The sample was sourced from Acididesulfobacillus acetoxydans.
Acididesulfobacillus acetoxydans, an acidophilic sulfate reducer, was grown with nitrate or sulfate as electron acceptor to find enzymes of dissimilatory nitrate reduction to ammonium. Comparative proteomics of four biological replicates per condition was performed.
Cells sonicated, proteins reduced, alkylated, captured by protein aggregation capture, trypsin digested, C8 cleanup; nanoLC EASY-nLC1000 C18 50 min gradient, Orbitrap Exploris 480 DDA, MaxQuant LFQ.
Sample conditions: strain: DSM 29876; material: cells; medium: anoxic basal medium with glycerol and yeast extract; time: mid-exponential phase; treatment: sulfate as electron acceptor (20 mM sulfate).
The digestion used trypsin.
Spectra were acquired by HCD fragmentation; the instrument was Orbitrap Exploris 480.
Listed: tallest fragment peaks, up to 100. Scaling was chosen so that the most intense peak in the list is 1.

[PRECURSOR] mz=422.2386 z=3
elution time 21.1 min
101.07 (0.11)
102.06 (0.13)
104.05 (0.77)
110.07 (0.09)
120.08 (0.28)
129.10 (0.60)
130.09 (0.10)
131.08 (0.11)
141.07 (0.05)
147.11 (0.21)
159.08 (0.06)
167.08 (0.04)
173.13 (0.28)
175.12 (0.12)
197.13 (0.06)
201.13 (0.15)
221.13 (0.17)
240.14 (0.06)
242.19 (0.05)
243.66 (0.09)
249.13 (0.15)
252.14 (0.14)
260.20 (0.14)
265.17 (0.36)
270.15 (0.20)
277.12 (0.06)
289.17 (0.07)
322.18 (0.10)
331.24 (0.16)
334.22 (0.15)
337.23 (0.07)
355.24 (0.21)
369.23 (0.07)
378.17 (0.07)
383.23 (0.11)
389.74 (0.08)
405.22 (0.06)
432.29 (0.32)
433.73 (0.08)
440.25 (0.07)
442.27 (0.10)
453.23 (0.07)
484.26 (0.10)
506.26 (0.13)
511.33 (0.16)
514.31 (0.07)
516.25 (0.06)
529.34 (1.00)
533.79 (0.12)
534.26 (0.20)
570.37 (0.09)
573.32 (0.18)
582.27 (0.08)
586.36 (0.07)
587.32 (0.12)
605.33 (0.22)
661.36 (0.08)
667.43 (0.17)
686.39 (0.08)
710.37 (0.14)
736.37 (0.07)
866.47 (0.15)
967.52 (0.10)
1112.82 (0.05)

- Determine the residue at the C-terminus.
  Lysine, i.e. K.

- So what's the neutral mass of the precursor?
  Mass (neutral) 1263.694 Da, computed as (m/z − 1.00728) × 3.

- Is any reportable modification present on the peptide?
  No modifications to list.

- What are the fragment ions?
  147.11 y1
260.20 y2
331.24 y3
432.29 y4
529.34 y5
265.17 y5++
605.33 b5
736.37 b6
129.10 y1-H2O
130.09 y1-NH3
242.19 y2-H2O
511.33 y5-H2O
322.18 y6-NH3++
587.32 b5-H2O
221.13 internal TF-CO
249.13 internal TF
252.14 internal PTA-H2O
270.15 internal PTA
277.12 internal FE
378.17 internal TFE
383.23 internal PTAI
506.26 internal KTFE
102.06 imm(E)
104.05 imm(M)
120.08 imm(F)

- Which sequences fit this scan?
  VKTFEMPTAIK
Est. probability: 99%

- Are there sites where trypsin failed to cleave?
  The enzyme failed to cut after K2, giving a count of 1.